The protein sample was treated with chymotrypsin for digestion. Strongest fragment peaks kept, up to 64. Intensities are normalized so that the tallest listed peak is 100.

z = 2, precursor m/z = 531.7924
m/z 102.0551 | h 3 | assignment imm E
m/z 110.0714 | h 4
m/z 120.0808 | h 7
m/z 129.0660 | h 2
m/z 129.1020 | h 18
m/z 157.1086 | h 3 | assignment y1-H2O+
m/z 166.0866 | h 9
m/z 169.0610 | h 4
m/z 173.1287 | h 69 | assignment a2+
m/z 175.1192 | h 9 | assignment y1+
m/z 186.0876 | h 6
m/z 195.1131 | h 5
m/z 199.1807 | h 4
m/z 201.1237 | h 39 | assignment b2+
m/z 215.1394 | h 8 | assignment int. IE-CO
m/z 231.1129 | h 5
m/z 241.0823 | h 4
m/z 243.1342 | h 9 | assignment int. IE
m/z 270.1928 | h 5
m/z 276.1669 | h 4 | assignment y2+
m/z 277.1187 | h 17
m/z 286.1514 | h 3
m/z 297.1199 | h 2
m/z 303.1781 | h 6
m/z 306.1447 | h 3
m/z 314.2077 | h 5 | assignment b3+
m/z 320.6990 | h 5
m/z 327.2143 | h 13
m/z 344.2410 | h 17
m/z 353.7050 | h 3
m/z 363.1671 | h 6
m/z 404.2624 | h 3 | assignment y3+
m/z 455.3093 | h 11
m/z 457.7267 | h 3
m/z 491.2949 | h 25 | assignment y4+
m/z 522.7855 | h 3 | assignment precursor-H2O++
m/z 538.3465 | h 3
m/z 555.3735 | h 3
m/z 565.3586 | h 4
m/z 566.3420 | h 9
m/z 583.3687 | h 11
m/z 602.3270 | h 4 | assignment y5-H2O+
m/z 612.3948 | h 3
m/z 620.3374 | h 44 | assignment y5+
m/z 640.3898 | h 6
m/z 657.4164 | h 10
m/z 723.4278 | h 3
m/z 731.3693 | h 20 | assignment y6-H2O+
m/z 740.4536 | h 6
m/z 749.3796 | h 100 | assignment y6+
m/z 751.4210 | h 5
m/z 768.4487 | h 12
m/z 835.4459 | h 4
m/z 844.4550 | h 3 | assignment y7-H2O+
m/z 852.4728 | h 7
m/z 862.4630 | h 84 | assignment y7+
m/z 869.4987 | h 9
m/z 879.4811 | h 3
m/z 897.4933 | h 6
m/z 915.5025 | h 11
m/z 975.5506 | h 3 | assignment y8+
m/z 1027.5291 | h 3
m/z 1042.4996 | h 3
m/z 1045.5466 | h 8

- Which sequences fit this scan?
  SLIEESKTR, 99%

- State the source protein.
  Probable DNA-directed RNA polymerase III subunit RPC6 (W09C3.4, P91529), residues 90 to 98.

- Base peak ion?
  Peak m/z 749.3796 -> y6+: the last 6 residues (EESKTR), charge 1+.

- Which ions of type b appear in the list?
  b2 and b3.